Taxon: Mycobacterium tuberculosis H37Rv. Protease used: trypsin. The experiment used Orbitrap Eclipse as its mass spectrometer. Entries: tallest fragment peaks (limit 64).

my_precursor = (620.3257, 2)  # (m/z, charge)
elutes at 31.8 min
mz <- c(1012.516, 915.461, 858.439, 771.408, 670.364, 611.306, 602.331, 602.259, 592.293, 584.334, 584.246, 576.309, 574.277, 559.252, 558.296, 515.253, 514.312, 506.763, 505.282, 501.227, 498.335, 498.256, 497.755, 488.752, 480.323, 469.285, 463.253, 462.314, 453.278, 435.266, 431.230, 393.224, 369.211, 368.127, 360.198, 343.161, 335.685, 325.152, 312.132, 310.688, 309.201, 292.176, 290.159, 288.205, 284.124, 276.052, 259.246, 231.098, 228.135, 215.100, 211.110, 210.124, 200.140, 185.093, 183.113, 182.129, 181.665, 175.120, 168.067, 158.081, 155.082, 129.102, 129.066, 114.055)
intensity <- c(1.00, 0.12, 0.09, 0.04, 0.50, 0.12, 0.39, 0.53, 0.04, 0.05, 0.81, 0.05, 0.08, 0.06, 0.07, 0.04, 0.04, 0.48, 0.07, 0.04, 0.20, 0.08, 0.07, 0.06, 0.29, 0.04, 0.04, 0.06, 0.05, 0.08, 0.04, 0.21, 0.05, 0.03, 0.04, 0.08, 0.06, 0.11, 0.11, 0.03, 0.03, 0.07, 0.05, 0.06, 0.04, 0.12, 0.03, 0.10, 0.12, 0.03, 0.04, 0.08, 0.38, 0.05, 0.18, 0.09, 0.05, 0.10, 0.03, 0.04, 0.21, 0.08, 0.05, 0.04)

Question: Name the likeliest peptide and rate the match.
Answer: QVPGSTPAAAGAGR
Match confidence: 0.99
Lower-ranked matches: -

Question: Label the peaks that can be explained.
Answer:
- 1012.52: y12+
- 670.36: y8+
- 506.76: y12++
- 200.14: a2+
- 915.46: y11+
- 228.14: b2+
- 175.12: y1+
- 858.44: y10+
- 210.12: b2-H2O+
- 343.16: int PGST
- 498.26: y12-NH3++
- 497.76: y12-H2O++
- 335.69: y8++
- 771.41: y9+
- 211.11: b2-NH3+
- 431.23: y5+
- 360.20: y4+

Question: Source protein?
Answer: Probable transmembrane protein (Rv1234, O50451), residues 9 to 22.